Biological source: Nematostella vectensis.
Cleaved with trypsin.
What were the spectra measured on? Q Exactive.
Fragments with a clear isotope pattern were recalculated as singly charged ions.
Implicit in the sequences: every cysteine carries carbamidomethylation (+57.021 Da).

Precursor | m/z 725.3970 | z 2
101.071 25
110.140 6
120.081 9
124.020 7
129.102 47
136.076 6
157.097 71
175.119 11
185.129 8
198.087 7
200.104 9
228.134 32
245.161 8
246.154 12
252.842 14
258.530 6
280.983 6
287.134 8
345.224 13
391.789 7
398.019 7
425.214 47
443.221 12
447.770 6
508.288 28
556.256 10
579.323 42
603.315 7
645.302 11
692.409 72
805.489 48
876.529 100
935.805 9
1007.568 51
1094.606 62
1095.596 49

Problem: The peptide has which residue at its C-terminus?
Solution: Arginine (R).

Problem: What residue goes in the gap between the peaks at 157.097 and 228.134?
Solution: Spacing 71.037 -> alanine (A), residue mass 71.037.

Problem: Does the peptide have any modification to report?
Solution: Yes. Modification list: carbamylation on the N-terminus.

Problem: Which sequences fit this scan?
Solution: [+43.0058]-LAQSMAILAYVAR (prob. 0.90)

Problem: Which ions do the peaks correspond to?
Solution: 101.071 (imm Q), 129.102 (a(1)), 136.076 (imm Y), 157.097 (b(1)), 175.119 (y(1)), 185.129 (int AI), 200.104 (int AQ), 228.134 (b(2)), 246.154 (y(2)), 287.134 (int AQS), 345.224 (y(3)), 425.214 (b(4)-H2O), 443.221 (b(4)), 508.288 (y(4)), 556.256 (b(5)-H2O), 579.323 (y(5)), 603.315 (y(11)-NH3^2), 645.302 (b(6)), 692.409 (y(6)), 805.489 (y(7)), 876.529 (y(8)), 1007.568 (y(9)), 1094.606 (y(10))

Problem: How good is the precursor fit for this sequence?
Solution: Compared with the calculated m/z (725.3978), the error amounts to -1.0 ppm.